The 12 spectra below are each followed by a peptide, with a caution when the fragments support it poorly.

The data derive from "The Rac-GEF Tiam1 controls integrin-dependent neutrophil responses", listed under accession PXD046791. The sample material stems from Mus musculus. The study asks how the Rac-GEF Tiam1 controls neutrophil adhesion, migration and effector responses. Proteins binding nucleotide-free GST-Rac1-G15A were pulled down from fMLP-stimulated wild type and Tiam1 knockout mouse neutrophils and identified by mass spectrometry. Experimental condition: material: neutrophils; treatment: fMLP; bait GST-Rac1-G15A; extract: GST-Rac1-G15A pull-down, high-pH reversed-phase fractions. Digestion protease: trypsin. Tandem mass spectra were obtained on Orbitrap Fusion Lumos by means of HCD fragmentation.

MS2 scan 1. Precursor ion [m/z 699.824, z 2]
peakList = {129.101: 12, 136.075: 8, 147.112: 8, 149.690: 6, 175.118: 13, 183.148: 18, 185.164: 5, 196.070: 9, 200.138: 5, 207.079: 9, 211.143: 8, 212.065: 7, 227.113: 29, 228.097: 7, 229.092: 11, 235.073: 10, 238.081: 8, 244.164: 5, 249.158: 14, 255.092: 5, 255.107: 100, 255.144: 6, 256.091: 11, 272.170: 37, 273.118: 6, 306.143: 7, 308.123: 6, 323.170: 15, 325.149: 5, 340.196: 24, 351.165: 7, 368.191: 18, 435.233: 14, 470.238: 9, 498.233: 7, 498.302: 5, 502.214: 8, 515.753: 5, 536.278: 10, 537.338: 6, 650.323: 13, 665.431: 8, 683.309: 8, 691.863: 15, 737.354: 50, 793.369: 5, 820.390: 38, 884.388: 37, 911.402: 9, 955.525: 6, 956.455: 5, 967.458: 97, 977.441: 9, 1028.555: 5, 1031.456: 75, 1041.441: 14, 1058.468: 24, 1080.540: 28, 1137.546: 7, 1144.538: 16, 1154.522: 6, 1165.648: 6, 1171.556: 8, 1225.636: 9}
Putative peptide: (+26.02)-NNIFM(+15.99)SNTYPR (confidence 0.75); alternatively none of these (confidence 0.25)
Measured neutral mass: 1397.633 Da
Peak labels:
255.107  b2
967.458  y8-CH4SO
1031.456  y8
737.354  y6
820.390  y7-CH4SO
884.388  y7
272.170  y2
227.113  a2
1080.540  y9-CH4SO
340.196  a3
368.191  b3
1144.538  y9
435.233  y3
175.118  y1
650.323  y5
536.278  y4
235.073  int(M(+15.99)S)
207.079  int(M(+15.99)S-CO)
136.075  immonium Y
238.081  b2-NH3
498.233  b4-NH3
351.165  b3-NH3
255.144  y2-NH3

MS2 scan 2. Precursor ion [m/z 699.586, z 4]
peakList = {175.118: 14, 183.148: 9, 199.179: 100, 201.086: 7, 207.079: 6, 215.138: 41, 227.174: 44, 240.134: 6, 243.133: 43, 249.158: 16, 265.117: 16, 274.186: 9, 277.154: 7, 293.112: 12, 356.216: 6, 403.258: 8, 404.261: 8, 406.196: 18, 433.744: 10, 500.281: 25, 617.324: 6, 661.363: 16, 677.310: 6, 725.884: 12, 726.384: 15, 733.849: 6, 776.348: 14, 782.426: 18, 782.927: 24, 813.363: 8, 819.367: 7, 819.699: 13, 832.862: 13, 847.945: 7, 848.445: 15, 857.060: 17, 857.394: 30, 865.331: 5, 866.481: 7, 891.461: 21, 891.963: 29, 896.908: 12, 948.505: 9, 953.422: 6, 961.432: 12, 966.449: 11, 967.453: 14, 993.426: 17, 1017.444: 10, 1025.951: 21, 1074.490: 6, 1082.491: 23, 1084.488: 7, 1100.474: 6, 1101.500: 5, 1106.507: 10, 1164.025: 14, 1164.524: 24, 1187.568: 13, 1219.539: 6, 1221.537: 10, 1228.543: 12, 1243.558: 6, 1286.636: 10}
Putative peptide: LLLEYLEEKYEEHLYERD(-18.01)EGDK (confidence 0.30); alternatively LLLEYLEEKYEEHLYERDEGD(-18.01)K (confidence 0.25); alternatively LLLEYLEEKYEEHLYE(-18.01)RDEGDK (confidence 0.15); alternatively LLLEYLEEKYEEHLYERDE(-18.01)GDK (confidence 0.15); alternatively none of these (confidence 0.15)
The fragments leave the site open.
Species: Schistosoma japonicum
Measured neutral mass: 2794.315 Da
Peak labels (best match):
199.179  a2
227.174  b2
857.394  y20^3 isotope
1164.524  y18^2 isotope
1082.491  y17^2
1025.951  y16^2
406.196  int(LEY)
857.060  y20^3
993.426  y8
1164.025  y18^2
776.348  y18^3
832.862  y13^2
819.699  y19^3 isotope
961.432  y15^2
1228.543  y19^2
896.908  y14^2
1106.507  y9
1017.444  y16-NH3^2
819.367  y19^3
356.216  int(LLE)
1243.558  y10
1219.539  y19-H2O^2

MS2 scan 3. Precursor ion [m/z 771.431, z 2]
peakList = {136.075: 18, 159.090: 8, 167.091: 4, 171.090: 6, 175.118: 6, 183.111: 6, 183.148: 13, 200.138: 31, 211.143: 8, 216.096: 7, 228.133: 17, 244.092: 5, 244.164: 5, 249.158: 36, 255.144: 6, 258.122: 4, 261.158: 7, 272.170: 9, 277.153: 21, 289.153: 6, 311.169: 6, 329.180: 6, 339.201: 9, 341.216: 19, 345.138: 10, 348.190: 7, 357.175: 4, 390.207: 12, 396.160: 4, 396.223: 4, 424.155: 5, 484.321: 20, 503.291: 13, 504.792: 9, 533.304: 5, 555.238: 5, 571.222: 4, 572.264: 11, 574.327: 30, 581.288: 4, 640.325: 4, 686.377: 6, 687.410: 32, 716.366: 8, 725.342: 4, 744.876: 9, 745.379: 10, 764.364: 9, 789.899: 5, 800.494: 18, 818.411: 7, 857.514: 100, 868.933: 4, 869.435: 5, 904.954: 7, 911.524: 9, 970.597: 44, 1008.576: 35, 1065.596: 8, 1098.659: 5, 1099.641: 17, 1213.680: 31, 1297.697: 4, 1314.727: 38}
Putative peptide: NLTNQ(+0.98)LGLLAINTR (confidence 0.85); alternatively NLTN(+0.98)QLGLLAINTR (confidence 0.10)
The fragments leave the site open.
Formula: C66H116N20O22
Explained intensity: 54%
Species: Mus musculus
Measured neutral mass: 1540.847 Da
Residues the ladder does not order: N1-L2, N12-T13
Peak labels (best match):
857.514  y8
970.597  y9
1314.727  y12
687.410  y6
1213.680  y11
200.138  a2
574.327  y5
800.494  y7
228.133  b2
1099.641  y10
503.291  y4
390.207  y3
572.264  b5
345.138  int(TNQ(+0.98))
216.096  int(TN)
329.180  b3
311.169  b3-H2O
175.118  y1
244.092  int(NQ(+0.98))
555.238  b5-NH3
725.342  b7-NH3
357.175  int(NQ(+0.98)L)
1297.697  y12-NH3

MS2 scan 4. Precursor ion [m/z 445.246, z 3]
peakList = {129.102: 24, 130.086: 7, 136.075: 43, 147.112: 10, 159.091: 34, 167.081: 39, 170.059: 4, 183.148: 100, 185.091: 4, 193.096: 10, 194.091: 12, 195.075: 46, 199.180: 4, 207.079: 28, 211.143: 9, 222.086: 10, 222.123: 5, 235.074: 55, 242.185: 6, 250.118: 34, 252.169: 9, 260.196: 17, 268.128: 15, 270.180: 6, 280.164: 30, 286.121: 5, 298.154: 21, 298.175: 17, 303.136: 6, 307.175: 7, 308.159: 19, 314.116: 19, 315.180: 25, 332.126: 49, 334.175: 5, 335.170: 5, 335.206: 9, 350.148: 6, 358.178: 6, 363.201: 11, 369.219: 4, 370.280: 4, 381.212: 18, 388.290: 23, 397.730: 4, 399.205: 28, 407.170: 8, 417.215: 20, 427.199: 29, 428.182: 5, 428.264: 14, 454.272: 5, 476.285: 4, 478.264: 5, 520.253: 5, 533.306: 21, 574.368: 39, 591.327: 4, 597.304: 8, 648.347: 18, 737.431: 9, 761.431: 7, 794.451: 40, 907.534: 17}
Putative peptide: not identified
Measured neutral mass: 1332.716 Da

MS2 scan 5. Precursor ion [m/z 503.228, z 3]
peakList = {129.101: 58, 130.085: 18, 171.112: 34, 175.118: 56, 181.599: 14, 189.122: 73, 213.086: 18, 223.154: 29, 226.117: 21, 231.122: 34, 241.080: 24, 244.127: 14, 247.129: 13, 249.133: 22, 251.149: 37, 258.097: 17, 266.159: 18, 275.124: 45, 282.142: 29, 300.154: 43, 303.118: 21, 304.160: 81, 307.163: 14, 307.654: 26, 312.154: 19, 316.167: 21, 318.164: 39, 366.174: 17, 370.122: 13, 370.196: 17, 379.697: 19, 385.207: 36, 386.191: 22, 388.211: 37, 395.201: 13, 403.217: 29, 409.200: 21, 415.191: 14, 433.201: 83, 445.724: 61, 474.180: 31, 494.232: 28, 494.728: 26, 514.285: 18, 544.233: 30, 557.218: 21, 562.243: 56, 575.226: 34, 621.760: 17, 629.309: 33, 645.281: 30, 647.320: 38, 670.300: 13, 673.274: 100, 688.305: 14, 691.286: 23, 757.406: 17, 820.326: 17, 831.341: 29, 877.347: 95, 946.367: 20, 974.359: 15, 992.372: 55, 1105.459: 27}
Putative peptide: KHHLDGET(+27.99)EEER (confidence 0.90)
Formula: C61H94N20O25
Explained intensity: 51%
Species: Mus musculus
Measured neutral mass: 1506.662 Da
Residues the ladder does not order: K1-H2
Peak labels:
673.274  y5-H2O
877.347  y7
433.201  y3
304.160  y2
175.118  y1
562.243  y4
992.372  y8
275.124  int(HH)
251.149  int(HL)
385.207  b3-H2O
544.233  y4-H2O
223.154  int(HL-CO)
403.217  b3
1105.459  y9
307.654  b5-NH3^2
691.286  y5
249.133  b2-NH3
386.191  b3-NH3
409.200  b7^2
316.167  b5^2
266.159  b2
366.174  int(HLD)
820.326  y6
621.760  y10^2
974.359  y8-H2O
307.163  b5-H2O^2
415.191  y3-H2O
247.129  int(HH-CO)

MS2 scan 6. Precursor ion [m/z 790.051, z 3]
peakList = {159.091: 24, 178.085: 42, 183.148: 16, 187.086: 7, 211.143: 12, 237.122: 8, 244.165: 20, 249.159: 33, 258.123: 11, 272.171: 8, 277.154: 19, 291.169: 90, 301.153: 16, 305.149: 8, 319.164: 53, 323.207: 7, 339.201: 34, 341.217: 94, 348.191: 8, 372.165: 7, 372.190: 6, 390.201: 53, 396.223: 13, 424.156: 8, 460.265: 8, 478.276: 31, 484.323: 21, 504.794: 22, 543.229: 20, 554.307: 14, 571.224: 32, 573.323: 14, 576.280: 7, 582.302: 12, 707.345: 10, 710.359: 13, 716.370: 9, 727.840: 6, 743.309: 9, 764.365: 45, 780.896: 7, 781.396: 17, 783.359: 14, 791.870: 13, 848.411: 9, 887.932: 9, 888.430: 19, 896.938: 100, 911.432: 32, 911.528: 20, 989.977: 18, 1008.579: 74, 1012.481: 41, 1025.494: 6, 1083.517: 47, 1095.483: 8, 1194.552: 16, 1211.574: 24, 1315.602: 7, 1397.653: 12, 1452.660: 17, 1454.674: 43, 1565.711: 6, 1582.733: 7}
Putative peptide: (+42.01)-YIAWPLQGWQATFGGGDHPPK (confidence 0.70); alternatively none of these (confidence 0.30)
Measured neutral mass: 2367.131 Da
Peak labels:
896.938  y17^2
341.217  y3
291.169  a2
390.201  b3
319.164  b2
1083.517  y11
764.365  y8
1454.674  y14
178.085  a1
1012.481  y10
339.201  int(PLQ)
911.432  y9
478.276  y4
1211.574  y12
159.091  immonium W
244.165  y2
888.430  y17-NH3^2
989.977  y18^2
1194.552  y12-NH3
183.148  int(PL-CO)
301.153  b2-H2O
783.359  y15-NH3^2
791.870  y15^2
396.223  int(PLQG)
710.359  int(PLQGWQ)
1397.653  y13
582.302  int(PLQGW)
211.143  int(PL)
258.123  int(AW)
707.345  y7
848.411  y16^2
887.932  y17-H2O^2
460.265  y4-H2O
576.280  b4
1582.733  y15
372.165  int(QGW)
323.207  y3-H2O
727.840  y14^2
372.190  b3-H2O
1565.711  y15-NH3
1025.494  y19^2

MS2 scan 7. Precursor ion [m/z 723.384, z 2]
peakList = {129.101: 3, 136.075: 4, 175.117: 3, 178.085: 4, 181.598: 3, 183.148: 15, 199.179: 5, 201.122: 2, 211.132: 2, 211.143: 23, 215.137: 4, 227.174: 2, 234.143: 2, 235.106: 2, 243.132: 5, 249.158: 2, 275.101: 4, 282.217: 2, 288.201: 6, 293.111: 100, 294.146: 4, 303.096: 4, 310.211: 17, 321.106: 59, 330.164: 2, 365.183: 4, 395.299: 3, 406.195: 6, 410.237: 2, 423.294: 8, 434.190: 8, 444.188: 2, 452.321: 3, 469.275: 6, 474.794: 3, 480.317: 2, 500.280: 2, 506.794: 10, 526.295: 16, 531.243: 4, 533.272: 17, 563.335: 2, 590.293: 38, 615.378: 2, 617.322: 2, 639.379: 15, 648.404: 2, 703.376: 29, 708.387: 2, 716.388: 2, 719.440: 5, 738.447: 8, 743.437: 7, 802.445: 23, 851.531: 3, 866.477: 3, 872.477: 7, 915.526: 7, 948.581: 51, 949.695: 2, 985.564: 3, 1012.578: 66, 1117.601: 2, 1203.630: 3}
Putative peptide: (+42.01)-DYLPLVLGPAAM(+15.99)K (confidence 0.80); alternatively none of these (confidence 0.20)
Measured neutral mass: 1444.753 Da
Peak labels:
293.111  a2
1012.578  y10
321.106  b2
948.581  y10-CH4SO
590.293  y6
703.376  y7
802.445  y8
211.143  int(LP)
310.211  int(PLV)
533.272  y5
526.295  y6-CH4SO
183.148  int(LP-CO)
639.379  y7-CH4SO
506.794  y10^2
434.190  b3
738.447  y8-CH4SO
423.294  int(LPLV)
915.526  y9
406.195  a3
469.275  y5-CH4SO
531.243  b4
303.096  b2-H2O
294.146  y2
365.183  y3
136.075  immonium Y
129.101  y1-H2O
851.531  y9-CH4SO
474.794  y10-CH4SO^2
480.317  int(PLVLG)
563.335  y11^2

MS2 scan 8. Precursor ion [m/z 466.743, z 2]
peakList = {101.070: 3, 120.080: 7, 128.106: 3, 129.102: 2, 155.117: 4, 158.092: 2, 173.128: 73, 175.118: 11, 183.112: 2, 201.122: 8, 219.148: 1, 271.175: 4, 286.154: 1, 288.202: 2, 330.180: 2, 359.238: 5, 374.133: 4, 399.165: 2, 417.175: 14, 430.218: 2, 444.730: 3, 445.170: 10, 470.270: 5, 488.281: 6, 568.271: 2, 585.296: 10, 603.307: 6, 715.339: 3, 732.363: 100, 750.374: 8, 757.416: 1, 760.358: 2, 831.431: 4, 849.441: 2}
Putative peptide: no confident match
Measured neutral mass: 931.471 Da

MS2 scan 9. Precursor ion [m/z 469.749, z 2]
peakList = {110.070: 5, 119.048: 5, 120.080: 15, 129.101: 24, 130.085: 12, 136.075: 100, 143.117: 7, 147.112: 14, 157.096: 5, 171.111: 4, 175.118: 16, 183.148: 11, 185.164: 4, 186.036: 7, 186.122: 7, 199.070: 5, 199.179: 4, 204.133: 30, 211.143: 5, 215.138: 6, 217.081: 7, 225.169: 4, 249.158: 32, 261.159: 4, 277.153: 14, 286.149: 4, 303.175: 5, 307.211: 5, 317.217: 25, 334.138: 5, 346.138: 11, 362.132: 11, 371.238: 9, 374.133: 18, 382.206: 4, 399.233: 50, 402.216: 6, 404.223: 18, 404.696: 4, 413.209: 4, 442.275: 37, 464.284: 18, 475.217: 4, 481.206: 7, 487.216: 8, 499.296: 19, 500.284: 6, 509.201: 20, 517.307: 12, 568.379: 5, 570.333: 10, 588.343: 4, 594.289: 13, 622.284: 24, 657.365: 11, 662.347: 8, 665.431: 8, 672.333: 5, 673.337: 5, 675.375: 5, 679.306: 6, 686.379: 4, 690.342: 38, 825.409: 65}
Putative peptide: LYS(-18.01)EFLGK (confidence 0.55); alternatively LYSE(-18.01)FLGK (confidence 0.35)
The fragments leave the site open.
Measured neutral mass: 937.483 Da
Peak labels (best match):
136.075  immonium Y
825.409  y7
249.158  a2
204.133  y2
317.217  y3
129.101  y1-H2O
622.284  b5
509.201  int(YS(-18.01)EF)
464.284  y4
120.080  immonium F
147.112  y1
277.153  b2
594.289  a5
130.085  y1-NH3
362.132  int(YS(-18.01)E)
346.138  int(S(-18.01)EF)
662.347  y6
186.122  y2-H2O
143.117  int(LG-CO)
199.070  int(S(-18.01)E)
171.111  int(LG)
475.217  b4
404.696  y7-NH3^2
413.209  y7^2
261.159  int(FL)

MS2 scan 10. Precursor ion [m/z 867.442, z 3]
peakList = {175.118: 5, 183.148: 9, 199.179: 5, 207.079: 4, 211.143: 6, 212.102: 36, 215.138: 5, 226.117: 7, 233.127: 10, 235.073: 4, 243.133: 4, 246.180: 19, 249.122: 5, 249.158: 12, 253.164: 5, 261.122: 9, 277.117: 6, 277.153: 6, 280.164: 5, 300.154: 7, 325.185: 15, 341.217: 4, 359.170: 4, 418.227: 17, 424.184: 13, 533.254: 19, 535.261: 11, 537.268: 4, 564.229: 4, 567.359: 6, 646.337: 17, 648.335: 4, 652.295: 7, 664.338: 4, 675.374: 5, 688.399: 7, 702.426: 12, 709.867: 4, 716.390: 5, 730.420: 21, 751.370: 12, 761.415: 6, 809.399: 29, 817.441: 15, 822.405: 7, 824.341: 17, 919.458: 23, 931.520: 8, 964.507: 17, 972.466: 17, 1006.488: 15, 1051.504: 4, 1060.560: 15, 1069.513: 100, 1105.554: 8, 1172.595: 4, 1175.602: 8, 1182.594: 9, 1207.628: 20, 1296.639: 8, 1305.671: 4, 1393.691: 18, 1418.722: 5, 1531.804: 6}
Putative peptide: N(+0.98)KKFELGLEFPNLPYYIDGDVK (confidence 0.80); alternatively none of these (confidence 0.20)
Measured neutral mass: 2599.304 Da
Peak labels:
1069.513  y9
212.102  int(PN)
809.399  y7
1207.628  b10
246.180  y2
533.254  y5
1393.691  y12
972.466  y8
418.227  y4
646.337  y6
325.185  int(PNL)
1060.560  b9
424.184  int(PYY)
249.158  int(YI-CO)
535.261  y9^2
233.127  int(PY-CO)
183.148  int(LP-CO)
1182.594  y10
261.122  int(PY)
1296.639  y11
931.520  b8
226.117  b2-H2O
652.295  int(PYYID)
300.154  int(ELG)
1531.804  b13
761.415  b6
211.143  int(LP)
277.153  int(YI)
277.117  int(FE)
1418.722  b12
215.138  int(EL-CO)
249.122  int(FE-CO)
359.170  int(FPN)
243.133  int(EL)
1051.504  y9-H2O
537.268  int(LPYY)
709.867  b12^2
648.335  b5

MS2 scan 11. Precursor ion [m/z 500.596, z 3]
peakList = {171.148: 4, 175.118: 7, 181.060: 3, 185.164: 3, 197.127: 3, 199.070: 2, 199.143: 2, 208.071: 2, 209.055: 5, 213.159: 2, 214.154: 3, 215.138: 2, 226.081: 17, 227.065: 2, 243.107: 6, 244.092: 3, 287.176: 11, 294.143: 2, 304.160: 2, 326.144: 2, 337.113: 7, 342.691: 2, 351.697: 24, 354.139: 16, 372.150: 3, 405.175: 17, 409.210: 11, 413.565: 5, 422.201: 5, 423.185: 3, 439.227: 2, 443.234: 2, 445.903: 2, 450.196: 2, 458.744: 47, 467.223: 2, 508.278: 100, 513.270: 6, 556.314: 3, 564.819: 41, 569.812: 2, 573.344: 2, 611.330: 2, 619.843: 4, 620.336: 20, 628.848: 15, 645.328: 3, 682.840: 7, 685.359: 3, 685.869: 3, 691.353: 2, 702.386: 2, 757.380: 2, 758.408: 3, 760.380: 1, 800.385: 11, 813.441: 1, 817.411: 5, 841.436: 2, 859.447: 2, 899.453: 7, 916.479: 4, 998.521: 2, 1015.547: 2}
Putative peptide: Q(+0.98)NQIVVDEIRER (confidence 0.98)
Formula: C62H106N20O23
Explained intensity: 79%
Species: Mus musculus
Measured neutral mass: 1498.766 Da
Residues the ladder does not order: I9-R10
Peak labels:
508.278  y8^2
458.744  y7^2
564.819  y9^2
351.697  y5^2
620.336  y10-NH3^2
226.081  b2-H2O
354.139  b3-H2O
628.848  y10^2
800.385  y6-NH3
287.176  y4^2
409.210  y6^2
175.118  y1
899.453  y7-NH3
243.107  int(NQ)
817.411  y6
619.843  y10-H2O^2
171.148  int(VV-CO)
916.479  y7
685.869  y11^2
372.150  b3
556.314  y4-NH3
685.359  y5-NH3
244.092  b2
185.164  int(IV-CO)
998.521  y8-NH3
342.691  y5-H2O^2
213.159  int(IV)
702.386  y5
443.234  y3-NH3
304.160  y2
573.344  y4
467.223  b4-H2O
1015.547  y8
199.143  int(VV)
227.065  b2-NH3

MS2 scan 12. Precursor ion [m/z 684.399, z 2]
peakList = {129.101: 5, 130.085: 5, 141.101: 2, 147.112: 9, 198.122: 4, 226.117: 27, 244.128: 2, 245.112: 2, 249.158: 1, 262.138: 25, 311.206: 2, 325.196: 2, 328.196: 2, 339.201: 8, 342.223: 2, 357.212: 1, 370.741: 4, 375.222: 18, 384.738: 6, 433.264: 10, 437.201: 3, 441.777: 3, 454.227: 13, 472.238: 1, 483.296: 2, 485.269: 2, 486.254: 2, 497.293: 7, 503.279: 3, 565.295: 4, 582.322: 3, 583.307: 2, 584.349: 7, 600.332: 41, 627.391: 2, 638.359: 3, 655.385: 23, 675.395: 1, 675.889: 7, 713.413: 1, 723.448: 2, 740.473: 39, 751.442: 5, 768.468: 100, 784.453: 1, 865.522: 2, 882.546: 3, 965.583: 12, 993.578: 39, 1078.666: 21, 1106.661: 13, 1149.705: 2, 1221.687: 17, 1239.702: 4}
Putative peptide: K(+57.02)RIEAIPQIDK (confidence 0.50); alternatively (+57.02)-KRIEAIPQIDK (confidence 0.15); alternatively none of these (confidence 0.35)
The fragments leave the site open.
Measured neutral mass: 1366.783 Da
Peak labels (best match):
768.468  b6
600.332  y5
740.473  a6
993.578  b8
226.117  int(PQ)
262.138  y2
655.385  b5
1078.666  a9
375.222  y3
1221.687  b10
454.227  int(PQID)
1106.661  b9
965.583  a8
433.264  b7^2
147.112  y1
339.201  int(IPQ)
497.293  b8^2
584.349  b4
675.889  p-NH3^2
384.738  b6^2
751.442  b6-NH3
129.101  y1-H2O
130.085  y1-NH3
198.122  int(PQ-CO)
582.322  y5-H2O
638.359  b5-NH3
503.279  y4
244.128  y2-H2O
583.307  y5-NH3
627.391  a5
328.196  b5^2
342.223  b2
865.522  b7
486.254  y4-NH3
245.112  y2-NH3
325.196  b2-NH3
485.269  y4-H2O
784.453  y7
357.212  y6^2
675.395  p-H2O^2
713.413  y6